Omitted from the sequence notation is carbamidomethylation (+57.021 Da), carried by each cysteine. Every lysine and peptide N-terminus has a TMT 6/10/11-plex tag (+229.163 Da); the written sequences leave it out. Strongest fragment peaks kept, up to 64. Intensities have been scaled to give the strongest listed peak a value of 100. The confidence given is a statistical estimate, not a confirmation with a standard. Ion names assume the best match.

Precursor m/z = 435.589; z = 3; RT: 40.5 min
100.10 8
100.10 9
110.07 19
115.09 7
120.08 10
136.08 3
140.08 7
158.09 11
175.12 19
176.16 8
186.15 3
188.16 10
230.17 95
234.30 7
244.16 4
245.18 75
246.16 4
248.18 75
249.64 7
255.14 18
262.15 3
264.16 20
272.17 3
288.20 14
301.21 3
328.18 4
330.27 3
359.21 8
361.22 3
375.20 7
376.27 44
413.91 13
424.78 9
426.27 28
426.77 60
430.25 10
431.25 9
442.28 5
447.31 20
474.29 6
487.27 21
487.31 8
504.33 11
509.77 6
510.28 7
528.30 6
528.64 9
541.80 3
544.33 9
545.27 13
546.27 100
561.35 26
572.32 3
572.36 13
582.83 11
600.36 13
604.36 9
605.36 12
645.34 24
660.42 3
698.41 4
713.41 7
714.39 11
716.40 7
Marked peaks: 376.27 is y1 | 447.31 is y2 | 561.35 is y3 | 660.42 is y4 | 431.25 is b2 | 546.27 is b3 | 645.34 is b4 | 544.33 is y3-NH3 | 230.17 is whole tag
Peptide: SNDVVNAK
Confidence: very high
PTMs: only the fixed ones; Molecular formula: C50[13C]8H99N13[15N]2O18; Monoisotopic mass: 1303.7502 Da; Share of listed intensity explained: 33%; Taxon: Mus musculus; Order taken from the database: S1-N2

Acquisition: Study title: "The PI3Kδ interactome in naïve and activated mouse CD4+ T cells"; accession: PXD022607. Origin (species): Mus musculus. Sample conditions: material: CD4+ T cell blasts; extract: streptavidin affinity purification; mixed: p110δ-AviTag vs control pull-down, unstimulated vs TCR-stimulated. The peptides come from proteins digested with trypsin. Mass spectrometer Q Exactive Plus, fragmentation HCD.